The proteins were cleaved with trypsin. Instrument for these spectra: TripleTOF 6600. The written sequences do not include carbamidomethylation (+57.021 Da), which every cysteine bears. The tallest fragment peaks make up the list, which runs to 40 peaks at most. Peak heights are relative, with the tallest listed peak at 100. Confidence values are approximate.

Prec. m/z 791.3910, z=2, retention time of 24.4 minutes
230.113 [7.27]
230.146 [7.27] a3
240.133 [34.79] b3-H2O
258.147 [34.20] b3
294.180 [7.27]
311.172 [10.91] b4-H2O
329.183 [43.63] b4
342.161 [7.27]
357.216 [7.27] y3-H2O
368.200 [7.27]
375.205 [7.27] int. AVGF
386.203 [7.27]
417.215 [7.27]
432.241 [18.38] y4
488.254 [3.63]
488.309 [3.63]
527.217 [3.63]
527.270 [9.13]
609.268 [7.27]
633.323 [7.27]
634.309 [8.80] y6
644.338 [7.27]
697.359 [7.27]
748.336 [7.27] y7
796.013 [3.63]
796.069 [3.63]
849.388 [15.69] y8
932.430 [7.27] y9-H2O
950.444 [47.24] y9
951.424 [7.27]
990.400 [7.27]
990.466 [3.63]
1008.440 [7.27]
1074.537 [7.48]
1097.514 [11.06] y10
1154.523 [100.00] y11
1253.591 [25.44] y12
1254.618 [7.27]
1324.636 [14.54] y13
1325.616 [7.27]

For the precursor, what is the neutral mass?
1580.767 Da, calculated as (m/z − 1.00728) × 2.

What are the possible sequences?
GTVAVGFTTNSDGEVK [99%]

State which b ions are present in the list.
b3 and b4.

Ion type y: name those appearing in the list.
y4, y6, y7, y8, y9, y10, y11, y12 and y13.

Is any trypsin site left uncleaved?
Zero.

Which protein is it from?
monodehydroascorbate reductase (NADH) (LOC101489296, U5NIQ0), residues 224 to 239.